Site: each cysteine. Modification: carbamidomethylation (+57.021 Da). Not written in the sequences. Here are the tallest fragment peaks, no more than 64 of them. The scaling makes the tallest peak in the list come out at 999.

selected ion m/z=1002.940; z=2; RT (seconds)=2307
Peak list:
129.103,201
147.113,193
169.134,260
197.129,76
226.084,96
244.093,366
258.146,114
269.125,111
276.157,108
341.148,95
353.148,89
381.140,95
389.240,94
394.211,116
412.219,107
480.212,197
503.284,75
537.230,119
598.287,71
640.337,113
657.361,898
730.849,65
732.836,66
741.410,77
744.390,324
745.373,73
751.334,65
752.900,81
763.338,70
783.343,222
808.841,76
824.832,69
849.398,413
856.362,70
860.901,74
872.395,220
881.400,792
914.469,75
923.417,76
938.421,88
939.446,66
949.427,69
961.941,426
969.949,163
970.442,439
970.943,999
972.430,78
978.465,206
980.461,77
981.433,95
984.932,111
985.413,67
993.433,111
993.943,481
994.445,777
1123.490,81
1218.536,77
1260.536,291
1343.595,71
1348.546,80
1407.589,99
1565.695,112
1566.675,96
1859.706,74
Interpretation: ENPVGTFHCSMSPGN[+0.9840]LEK (90%)
Molecular formula: C84H129N23O30S2; Calculated monoisotopic mass: 2003.8717 Da; Explained intensity: 46%; Backbone bonds with an ion: 10 of 17; Protein: Tyrosine-protein phosphatase non-receptor type 9 (PTPN9, P43378); Protein's organism: Homo sapiens; Neutral mass: 2003.865 Da; Order taken from the database: G5-T6, F7-H8, C9-M11, S12-N15
Explained peaks:
  129.10 y(1)-H2O
  147.11 y(1)
  169.13 int(PV-CO)
  197.13 int(PV)
  226.08 b(2)-H2O
  244.09 b(2)
  258.15 y(2)-H2O
  276.16 y(2)
  341.15 b(3)
  389.24 y(3)
  480.21 b(5)-NH3
  598.29 b(6)
  640.34 y(6)-H2O
  745.37 y(7)
  783.34 y(14)^2
  808.84 b(15)^2
  856.36 b(16)-H2O^2
  872.40 y(16)-H2O^2
  881.40 y(16)^2
  938.42 y(17)^2
  993.94 precursor-H2O^2
  994.45 precursor-NH3^2
  1123.49 y(10)
  1260.54 b(11)
  1407.59 y(12)
  1565.70 y(14)

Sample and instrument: organism=Homo sapiens. Peptides were generated by digestion with trypsin. Acquired with HCD fragmentation.